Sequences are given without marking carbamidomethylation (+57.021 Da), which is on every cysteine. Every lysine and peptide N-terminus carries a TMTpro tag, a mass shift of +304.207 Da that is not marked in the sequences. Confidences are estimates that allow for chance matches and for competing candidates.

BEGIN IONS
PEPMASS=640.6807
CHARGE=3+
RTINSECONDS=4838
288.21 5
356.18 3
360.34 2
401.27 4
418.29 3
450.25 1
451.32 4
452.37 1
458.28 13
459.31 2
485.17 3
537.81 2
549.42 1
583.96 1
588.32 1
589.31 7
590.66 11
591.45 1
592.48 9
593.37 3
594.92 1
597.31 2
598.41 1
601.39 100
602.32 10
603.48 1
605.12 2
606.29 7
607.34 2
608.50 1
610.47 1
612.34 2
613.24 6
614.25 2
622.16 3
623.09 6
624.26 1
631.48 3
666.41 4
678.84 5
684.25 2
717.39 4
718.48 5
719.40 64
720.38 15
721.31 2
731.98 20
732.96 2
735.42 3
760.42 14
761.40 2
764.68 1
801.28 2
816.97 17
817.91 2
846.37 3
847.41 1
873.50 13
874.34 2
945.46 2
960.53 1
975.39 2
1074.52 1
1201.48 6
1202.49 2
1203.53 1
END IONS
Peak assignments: y2 +LR (288.21), y3 +L (401.27), y4 +G (458.28), y5 +M (589.31), y6 +Q (717.39), y7 +E (846.37), y10 +PEE (1201.48), y10(2+) (601.39), b1 +I (418.29), b3 +MG (606.29), b4 +I (719.40), b7 +PEE (1074.52), b9(2+) +EQ (666.41), b10(2+) +M (731.98), b11(2+) +G (760.42), b12(2+) +L (816.97), b13(2+) +L (873.50), y10-H2O(2+) (592.48), y4 isotope (459.31), b3 isotope (607.34), b4 isotope (720.38), y7 isotope (847.41), y10 isotope (1202.49)
First choice: IMGIPEEEQMGLLR (firm, 99%)
Modifications: only the fixed ones; Monoisotopic mass: 1919.0181 Da; Mass error: +1.1 ppm; Share of listed intensity explained: 74%; Protein: Myosin-9 (MYH9, P35579); Protein positions: 328-341; Residues the ladder does not order: M2-G3, P5-E7

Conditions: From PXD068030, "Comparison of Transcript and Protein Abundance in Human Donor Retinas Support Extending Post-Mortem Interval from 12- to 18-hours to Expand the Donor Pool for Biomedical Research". Organism(s): Homo sapiens. The sample: material: retina (macular punch inferior to fovea); mixed in multiplex: post-mortem interval 12 h and 18 h, 7 donors; fraction: high pH fraction 25% acetonitrile. For digestion, trypsin was used. Instrument: Orbitrap Eclipse; fragmentation: CID. Expect fragment mass errors of up to 0.5 m/z.